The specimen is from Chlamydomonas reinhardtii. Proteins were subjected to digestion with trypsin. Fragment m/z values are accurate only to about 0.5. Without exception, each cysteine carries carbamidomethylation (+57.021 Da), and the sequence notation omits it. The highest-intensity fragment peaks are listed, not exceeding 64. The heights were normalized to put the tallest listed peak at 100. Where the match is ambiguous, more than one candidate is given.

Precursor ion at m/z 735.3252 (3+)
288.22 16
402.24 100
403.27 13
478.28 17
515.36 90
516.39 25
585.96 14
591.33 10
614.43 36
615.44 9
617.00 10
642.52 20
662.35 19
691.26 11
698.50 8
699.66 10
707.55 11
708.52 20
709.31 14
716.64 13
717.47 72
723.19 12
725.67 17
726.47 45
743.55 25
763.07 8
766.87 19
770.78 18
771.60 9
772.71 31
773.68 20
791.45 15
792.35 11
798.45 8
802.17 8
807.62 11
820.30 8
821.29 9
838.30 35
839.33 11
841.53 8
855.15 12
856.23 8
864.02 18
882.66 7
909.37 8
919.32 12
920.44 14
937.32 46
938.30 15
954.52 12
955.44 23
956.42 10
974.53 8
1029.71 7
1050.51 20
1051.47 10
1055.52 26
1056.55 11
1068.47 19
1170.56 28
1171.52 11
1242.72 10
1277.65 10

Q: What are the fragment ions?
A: 478.28: y4, 591.33: y5, 617.00: b10-H2O^2, 662.35: y6, 707.55: b11^2, 763.07: b12-H2O^2, 791.45: y7, 798.45: b13-H2O^2, 807.62: b13^2, 855.15: b14-H2O^2, 864.02: b14^2, 909.37: y15^2, 920.44: b15-H2O^2, 954.52: y8, 974.53: b8-H2O

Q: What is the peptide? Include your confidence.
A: EEEKEM[Oxidation]SLEEYEALMAEK
Confidence: confident, 99%